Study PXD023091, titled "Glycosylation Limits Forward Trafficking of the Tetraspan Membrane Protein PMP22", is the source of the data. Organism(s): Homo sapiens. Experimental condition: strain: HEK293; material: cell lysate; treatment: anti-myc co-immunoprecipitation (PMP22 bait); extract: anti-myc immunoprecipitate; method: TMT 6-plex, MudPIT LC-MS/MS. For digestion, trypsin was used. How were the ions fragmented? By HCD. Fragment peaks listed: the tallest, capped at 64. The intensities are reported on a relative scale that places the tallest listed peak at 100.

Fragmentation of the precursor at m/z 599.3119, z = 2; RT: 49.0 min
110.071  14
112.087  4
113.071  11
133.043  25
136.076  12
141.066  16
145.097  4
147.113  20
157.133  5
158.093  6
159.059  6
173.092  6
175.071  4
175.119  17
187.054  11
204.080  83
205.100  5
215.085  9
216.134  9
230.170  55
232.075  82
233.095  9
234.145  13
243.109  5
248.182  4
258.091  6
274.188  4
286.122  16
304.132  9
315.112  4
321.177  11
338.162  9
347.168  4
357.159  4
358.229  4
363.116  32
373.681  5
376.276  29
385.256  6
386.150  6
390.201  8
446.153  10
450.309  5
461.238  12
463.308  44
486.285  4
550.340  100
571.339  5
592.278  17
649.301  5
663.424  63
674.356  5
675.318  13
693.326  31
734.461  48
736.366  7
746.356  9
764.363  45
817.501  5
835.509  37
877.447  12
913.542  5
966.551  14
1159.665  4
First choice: C[Carbamidomethyl]AMTALSSK[TMT6plex]
Probability correct: 0.99
PTMs: carbamidomethylation on C1 and a TMT 6/10/11-plex tag on K9
Calculated mass: 1196.6096 Da
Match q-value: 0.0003
Protein: T-complex protein 1 subunit eta (CCT7, Q99832)
Position in protein: 158-166
Species: Homo sapiens
Observed mass: 1196.609 Da
Order taken from the database: C1-A2
Fragment ions: a1 = 133.043, internal TA-CO = 145.097, internal TA = 173.092, internal SS = 175.071, a2 = 204.080, internal MT-CO = 205.100, internal MT-H2O = 215.085, cleaved tag = 230.170, b2 = 232.075, internal MT = 233.095, internal AMT-H2O = 286.122, internal AMT = 304.132, b3 = 363.116, y1 = 376.276, b4-H2O = 446.153, y2 = 463.308, y3 = 550.340, y4 = 663.424, y5 = 734.461, y6-H2O = 817.501, y6 = 835.509, y7 = 966.551